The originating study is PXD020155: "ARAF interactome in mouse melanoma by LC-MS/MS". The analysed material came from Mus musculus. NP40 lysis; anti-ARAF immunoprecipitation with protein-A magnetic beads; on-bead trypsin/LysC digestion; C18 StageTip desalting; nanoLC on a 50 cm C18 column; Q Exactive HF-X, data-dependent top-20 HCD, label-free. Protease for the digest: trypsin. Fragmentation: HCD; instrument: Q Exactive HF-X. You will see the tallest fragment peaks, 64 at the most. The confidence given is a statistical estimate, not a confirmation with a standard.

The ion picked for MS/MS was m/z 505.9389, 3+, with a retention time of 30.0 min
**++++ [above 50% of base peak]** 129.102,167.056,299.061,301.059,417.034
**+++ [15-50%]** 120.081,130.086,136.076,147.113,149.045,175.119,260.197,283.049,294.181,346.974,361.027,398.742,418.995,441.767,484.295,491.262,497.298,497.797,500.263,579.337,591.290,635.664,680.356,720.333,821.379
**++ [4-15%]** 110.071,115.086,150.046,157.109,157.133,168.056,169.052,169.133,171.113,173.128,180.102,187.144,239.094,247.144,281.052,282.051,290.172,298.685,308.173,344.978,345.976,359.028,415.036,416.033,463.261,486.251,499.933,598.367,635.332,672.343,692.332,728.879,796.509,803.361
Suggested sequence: RGTFEETVPRAPR
Confidence: 0.99
Could also be: none
Formula: C65H106N22O20; Theoretical neutral mass: 1514.7954 Da; Matched intensity: 23%; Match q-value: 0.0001; Order not shown by the fragments: G2-E5, P9-P12
Marked peaks:
- immonium F, 120.081
- y1-18, 157.109
- y1, 175.119
- y5-17(2+), 290.172
- y5(2+), 298.685
- y7(2+), 398.742
- y8(2+), 463.261
- precursor-18(3+), 499.933
- precursor-17(3+), 500.263
- y5-17, 579.337
- b5, 591.290
- y12(2+), 680.356
- a6, 692.332
- b6, 720.333
- b7-18, 803.361
- b7, 821.379